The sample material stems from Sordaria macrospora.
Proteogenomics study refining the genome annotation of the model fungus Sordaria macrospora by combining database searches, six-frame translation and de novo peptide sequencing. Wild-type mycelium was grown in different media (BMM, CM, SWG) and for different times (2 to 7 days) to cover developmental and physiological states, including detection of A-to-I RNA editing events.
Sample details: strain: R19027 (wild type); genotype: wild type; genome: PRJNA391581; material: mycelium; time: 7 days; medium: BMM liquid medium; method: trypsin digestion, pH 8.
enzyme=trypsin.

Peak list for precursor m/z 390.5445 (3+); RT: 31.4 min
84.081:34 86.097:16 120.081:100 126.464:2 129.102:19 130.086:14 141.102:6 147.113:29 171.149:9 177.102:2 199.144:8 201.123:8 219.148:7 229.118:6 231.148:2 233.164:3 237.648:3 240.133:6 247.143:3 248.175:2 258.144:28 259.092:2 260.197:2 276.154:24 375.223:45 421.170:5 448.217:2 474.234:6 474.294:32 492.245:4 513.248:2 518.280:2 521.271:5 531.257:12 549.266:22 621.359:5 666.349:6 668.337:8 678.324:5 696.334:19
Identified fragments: 84.081: imm K-NH3; 120.081: imm F; 129.102: y1-H2O; 130.086: y1-NH3; 147.113: y1; 171.149: internal VV-CO; 199.144: internal VV; 201.123: internal VE-CO; 219.148: internal FV-CO; 229.118: internal VE; 237.648: y4(2+); 247.143: internal FV; 248.175: a2; 258.144: y2-H2O; 276.154: y2; 375.223: y3; 421.170: internal FDTG; 474.234: b4-H2O; 474.294: y4; 492.245: b4; 521.271: y9(2+); 531.257: b5-H2O; 549.266: b5; 621.359: y5; 668.337: a6; 678.324: b6-H2O; 696.334: b6
Sequences that fit:
1. KFDTGFVVEK (prob. 99%)
Formula: C55H84N12O16 | Calculated mass: 1168.6128 Da | Precursor mass error: -1.0 ppm | Share of listed intensity explained: 90% | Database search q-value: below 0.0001 | Protein match: Large ribosomal subunit protein uL30m (SMACR_06776, A0A8S8ZPK3) | Taxon: Sordaria macrospora | Observed mass: 1168.612 Da | Order taken from the database: F2-T4